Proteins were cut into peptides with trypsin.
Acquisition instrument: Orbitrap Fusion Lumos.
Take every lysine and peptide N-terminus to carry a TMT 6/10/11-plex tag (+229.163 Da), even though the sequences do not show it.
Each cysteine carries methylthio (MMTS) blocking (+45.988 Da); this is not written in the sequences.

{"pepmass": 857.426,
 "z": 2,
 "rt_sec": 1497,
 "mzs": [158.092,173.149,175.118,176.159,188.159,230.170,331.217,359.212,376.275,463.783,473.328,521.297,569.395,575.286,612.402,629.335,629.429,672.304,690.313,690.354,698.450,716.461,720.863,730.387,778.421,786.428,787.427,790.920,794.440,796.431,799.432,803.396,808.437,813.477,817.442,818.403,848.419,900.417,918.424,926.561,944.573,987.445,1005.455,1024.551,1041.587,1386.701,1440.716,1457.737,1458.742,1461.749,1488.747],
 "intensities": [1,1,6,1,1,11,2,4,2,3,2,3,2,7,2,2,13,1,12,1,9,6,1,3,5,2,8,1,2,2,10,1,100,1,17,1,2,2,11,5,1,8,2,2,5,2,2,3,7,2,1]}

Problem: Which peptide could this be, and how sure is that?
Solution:
- ETDDIDS(ph)PKR	99%

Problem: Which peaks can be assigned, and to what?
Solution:
y1-NH3+: 158.092
y1+: 175.118
cleaved tag: 230.170
a1+: 331.217
b1+: 359.212
y6-H3PO4++: 463.783
y7-H3PO4++: 521.297
b3+: 575.286
y3-NH3+: 612.402
y9-H3PO4++: 629.335
y3+: 629.429
b4-H2O+: 672.304
b4+: 690.313
y4-H3PO4+: 698.450
y4-H2O+: 778.421
y4+: 796.431
b5+: 803.396
precursor-H3PO4++: 808.437
y5-H3PO4+: 813.477
precursor-H2O++: 848.419
b6-H2O+: 900.417
b6+: 918.424
y6-H3PO4+: 926.561
b7-H3PO4+: 987.445
y7-H3PO4+: 1041.587

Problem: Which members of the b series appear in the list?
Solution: b1, b3, b4, b5 and b6.

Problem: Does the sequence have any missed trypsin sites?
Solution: After K9; 1 in total.

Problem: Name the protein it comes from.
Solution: LIM and calponin homology domains-containing protein 1 (Limch1, Q3UH68), residues 163 to 172.